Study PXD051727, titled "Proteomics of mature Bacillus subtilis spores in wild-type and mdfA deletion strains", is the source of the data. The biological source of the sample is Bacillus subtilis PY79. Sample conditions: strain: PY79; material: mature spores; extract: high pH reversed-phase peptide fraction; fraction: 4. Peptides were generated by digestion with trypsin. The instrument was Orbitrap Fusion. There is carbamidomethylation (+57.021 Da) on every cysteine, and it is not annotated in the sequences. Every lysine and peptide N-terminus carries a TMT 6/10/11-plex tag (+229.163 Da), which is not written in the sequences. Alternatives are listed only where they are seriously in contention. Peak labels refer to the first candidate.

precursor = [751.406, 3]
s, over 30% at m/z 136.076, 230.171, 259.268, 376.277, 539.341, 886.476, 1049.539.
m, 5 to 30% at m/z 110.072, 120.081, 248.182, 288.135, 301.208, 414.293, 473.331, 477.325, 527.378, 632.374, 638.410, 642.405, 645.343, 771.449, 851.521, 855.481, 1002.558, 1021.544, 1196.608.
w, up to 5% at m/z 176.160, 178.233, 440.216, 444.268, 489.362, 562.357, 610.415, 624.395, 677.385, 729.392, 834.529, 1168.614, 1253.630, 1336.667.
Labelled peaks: y1 +K (376.28) | y2 +Y (539.34) | y3 +V (638.41) | b1 +A (301.21) | b2 +L (414.29) | b3 +L (527.38) | b4 +D (642.41) | b5 +E (771.45) | b6 +N[Deamidated] (886.48) | b7 +Y (1049.54) | b8 +F (1196.61) | b9 +G (1253.63) | y5-CH4SO (834.53) | b4-H2O (624.40) | b10-H2O (1336.67) | a7 (1021.54) | a8 (1168.61) | immonium F (120.08) | immonium Y (136.08) | tag ion (230.17)
ID: ALLDEN[Deamidated]YFGTM[Oxidation]LVYK
Match confidence: very high, 99%
Mods: deamidation on N6 and oxidation on M11; Molecular formula: C99[13C]8H164N18[15N]2O30S; Intensity explained: 64%; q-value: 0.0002; Protein match: Phosphate acetyltransferase (pta, P39646); Protein positions: 101-115; Stretches of unproven order: T10-L12